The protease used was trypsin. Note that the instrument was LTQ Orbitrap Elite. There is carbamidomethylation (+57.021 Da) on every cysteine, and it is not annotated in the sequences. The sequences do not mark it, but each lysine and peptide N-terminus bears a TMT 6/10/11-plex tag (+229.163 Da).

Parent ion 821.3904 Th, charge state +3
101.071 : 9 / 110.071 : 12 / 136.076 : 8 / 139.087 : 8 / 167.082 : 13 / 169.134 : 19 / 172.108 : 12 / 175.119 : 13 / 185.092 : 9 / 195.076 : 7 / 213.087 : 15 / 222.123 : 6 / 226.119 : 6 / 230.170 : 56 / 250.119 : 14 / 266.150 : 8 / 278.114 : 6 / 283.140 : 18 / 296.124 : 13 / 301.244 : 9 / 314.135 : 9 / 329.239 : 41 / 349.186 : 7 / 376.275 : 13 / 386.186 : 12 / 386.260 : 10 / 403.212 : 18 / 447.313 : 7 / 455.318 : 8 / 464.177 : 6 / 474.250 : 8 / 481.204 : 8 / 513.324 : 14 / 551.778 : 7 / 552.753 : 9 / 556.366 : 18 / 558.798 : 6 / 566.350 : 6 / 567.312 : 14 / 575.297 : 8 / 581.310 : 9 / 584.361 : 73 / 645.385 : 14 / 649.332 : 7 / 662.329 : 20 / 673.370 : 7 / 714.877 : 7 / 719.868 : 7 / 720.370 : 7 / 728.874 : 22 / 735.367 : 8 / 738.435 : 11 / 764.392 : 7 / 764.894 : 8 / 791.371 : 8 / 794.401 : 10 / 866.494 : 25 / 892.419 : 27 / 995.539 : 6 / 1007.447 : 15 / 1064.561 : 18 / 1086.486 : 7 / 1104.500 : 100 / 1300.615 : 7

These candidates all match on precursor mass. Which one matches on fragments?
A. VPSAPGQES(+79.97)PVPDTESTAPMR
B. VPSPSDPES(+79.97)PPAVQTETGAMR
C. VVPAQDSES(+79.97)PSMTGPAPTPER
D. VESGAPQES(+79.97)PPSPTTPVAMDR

A, which is VPSAPGQES(+79.97)PVPDTESTAPMR.

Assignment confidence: 99%
Ion assignments: 101.071 = Imm-Q, 167.082 = PS-H2O internal, 175.119 = y1, 185.092 = PS internal, 213.087 = PD internal, 226.119 = APG internal, 230.170 = intact tag, 283.140 = PGQ internal, 296.124 = PDT-H2O internal, 301.244 = a1, 314.135 = PDT internal, 329.239 = b1, 386.186 = y3-NH3, 403.212 = y3, 474.250 = y4, 513.324 = b3, 552.753 = y10²⁺, 556.366 = a4, 566.350 = b4-H2O, 575.297 = y5, 584.361 = b4, 662.329 = y6, 738.435 = b6, 791.371 = y7, 866.494 = b7, 892.419 = y8, 995.539 = b8, 1007.447 = y9, 1064.561 = b9-H3PO4, 1086.486 = y10-H2O, 1104.500 = y10, 1300.615 = y12